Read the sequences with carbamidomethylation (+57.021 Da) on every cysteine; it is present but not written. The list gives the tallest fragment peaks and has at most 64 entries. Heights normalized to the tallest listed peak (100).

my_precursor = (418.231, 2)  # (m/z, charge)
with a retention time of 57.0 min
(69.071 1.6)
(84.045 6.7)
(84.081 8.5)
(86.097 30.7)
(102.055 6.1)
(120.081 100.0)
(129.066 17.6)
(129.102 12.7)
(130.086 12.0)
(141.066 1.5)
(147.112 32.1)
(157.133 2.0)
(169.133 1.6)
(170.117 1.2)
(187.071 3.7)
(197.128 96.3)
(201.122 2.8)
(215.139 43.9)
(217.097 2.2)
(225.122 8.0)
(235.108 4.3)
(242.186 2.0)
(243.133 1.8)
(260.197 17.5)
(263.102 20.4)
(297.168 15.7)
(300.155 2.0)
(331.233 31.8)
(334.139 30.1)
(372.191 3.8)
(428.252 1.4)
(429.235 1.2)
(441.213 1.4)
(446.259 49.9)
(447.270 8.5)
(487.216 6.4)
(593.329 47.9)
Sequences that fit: {"EIFDALK": 0.99}
Modifications: none; Molecular formula: C39H62N8O12; Intensity explained: 79%; Bonds covered: 5 of 6; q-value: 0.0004; Neutral mass: 834.447 Da; Order not shown by the fragments: E1-I2
Fragment assignments:
imm. E-H2O	84.045
imm. K-NH3	84.081
imm. L/I	86.097
a1	102.055
imm. F	120.081
y1-H2O	129.102
y1-NH3	130.086
y1	147.112
internal DA	187.071
a2	215.139
b2-H2O	225.122
internal FD-CO	235.108
y2-H2O	242.186
b2	243.133
y2	260.197
internal FD	263.102
y5++	297.168
internal DAL	300.155
y3	331.233
internal FDA	334.139
b3-H2O	372.191
y4-H2O	428.252
y4-NH3	429.235
y4	446.259
b4-H2O	487.216
y5	593.329

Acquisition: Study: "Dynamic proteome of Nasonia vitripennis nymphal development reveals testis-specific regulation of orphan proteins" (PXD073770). The sample derives from Nasonia vitripennis. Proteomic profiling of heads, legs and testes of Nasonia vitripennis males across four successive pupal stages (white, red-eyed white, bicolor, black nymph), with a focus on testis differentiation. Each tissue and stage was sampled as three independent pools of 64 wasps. Proteolysis: trypsin. For these measurements the instrument was Q Exactive HF.